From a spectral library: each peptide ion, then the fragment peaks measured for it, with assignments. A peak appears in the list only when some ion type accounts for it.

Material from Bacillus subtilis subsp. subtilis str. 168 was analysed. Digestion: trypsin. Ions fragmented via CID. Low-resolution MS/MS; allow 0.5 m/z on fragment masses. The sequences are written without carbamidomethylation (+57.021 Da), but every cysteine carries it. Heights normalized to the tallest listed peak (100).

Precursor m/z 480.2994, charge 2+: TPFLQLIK
147.1 4 y1
199.1 10 b2
346.2 15 b3
355.3 3 y3-18
373.3 5 y3
381.3 28 y6(2+)
429.9 100 y7(2+)
459.3 13 b4
471.1 54 prec-18(2+)
501.4 27 y4
502.3 6 y4 isotope
614.5 37 y5
615.5 4 y5 isotope
700.5 11 b6
761.6 77 y6
762.6 4 y6 isotope
795.6 3 b7-18
813.6 13 b7
858.5 10 y7
P(correct): 0.99

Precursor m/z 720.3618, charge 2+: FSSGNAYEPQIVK
246.1 4 y2
361.1 2 b4-18
475.2 4 b5-18
476.2 13 b5-17
477.2 3 b5-17 isotope
493.2 8 b5
546.2 8 b6-18
547.2 17 b6-17
564.3 11 b6
567.4 3 y5-17
584.4 76 y5
585.4 8 y5 isotope
594.4 24 y11-18(2+)
603.3 17 y11(2+)
710.5 10 b7-17
711.5 31 prec-18(2+)
713.5 9 y6
838.4 9 b8-18
839.4 12 b8-17
840.5 2 b8-17 isotope
856.4 12 b8
876.5 100 y7
877.5 13 y7 isotope
947.6 31 y8
948.5 7 y8 isotope
1061.6 7 y9
1118.7 4 y10
1119.7 2 y10 isotope
1177.5 3 b11-17
1194.7 10 b11
1205.6 13 y11
1206.7 2 y11 isotope
1293.7 7 b12
1294.6 5 b12 isotope
P(correct): 0.99

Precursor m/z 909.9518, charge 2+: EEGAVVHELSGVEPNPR
369.2 9 b4-18
468.2 6 b5-18
483.3 39 y4
484.3 4 y4 isotope
486.4 6 b5
567.4 4 b6-18
585.5 4 b6
594.5 3 y5-18
612.4 26 y5
613.4 7 y5 isotope
617.8 11 y11(2+)
704.4 8 b7-18
705.5 3 b7-18 isotope
711.5 6 y6
717.2 8 y13(2+)
722.4 15 b7
723.5 3 b7 isotope
752.5 5 y14(2+)
768.5 30 y7
780.9 16 y15(2+)
833.5 9 b8-18
834.4 3 b8-18 isotope
837.6 5 y8-18
845.6 15 y16(2+)
851.5 19 b8
852.5 4 b8 isotope
855.5 40 y8
856.6 9 y8 isotope
901.1 100 prec-18(2+)
936.6 2 a9
946.7 9 b9-18
947.7 4 b9-18 isotope
964.6 12 b9
965.6 3 b9 isotope
968.7 34 y9
969.6 9 y9 isotope
1033.7 7 b10-18
1051.7 8 b10
1052.7 3 b10 isotope
1079.7 5 y10-18
1090.6 4 b11-18
1097.7 36 y10
1098.7 10 y10 isotope
1108.5 3 b11
1189.8 15 b12-18
1207.7 21 b12
1208.8 6 b12 isotope
1234.7 65 y11
1235.7 19 y11 isotope
1318.8 11 b13-18
1319.8 4 b13-18 isotope
1333.8 37 y12
1334.8 8 y12 isotope
1336.8 25 b13
1337.9 4 b13 isotope
1405.8 4 a14
1547.9 3 b15
P(correct): 0.99

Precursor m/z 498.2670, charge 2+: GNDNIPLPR
254.1 3 y2-18
272.1 12 y2
384.2 3 b4-17
385.3 4 y3
401.2 2 b4
482.3 100 y4
489.0 30 prec-18(2+)
514.2 35 b5
595.4 4 y5
707.4 5 b7-17
709.5 3 y6
724.4 8 b7
824.5 3 y7
P(correct): 0.99

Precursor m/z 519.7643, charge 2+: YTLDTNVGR
175.1 2 y1
232.1 4 y2
237.1 13 a2
247.1 7 b2-18
265.0 21 b2
331.2 5 y3
360.2 12 b3-18
387.8 6 y7(2+)
438.3 3 y8(2+)
445.3 8 y4
493.3 10 b4
494.2 2 b4 isotope
510.7 69 prec-18(2+)
546.4 15 y5
576.3 2 b5-18
594.4 4 b5
644.4 6 y6-17
645.5 1 y6-17 isotope
661.4 39 y6
662.5 1 y6 isotope
708.2 3 b6
774.5 100 y7
775.6 4 y7 isotope
789.5 2 b7-18
790.5 2 b7-17
807.5 5 b7
808.5 1 b7 isotope
875.6 7 y8
P(correct): 0.99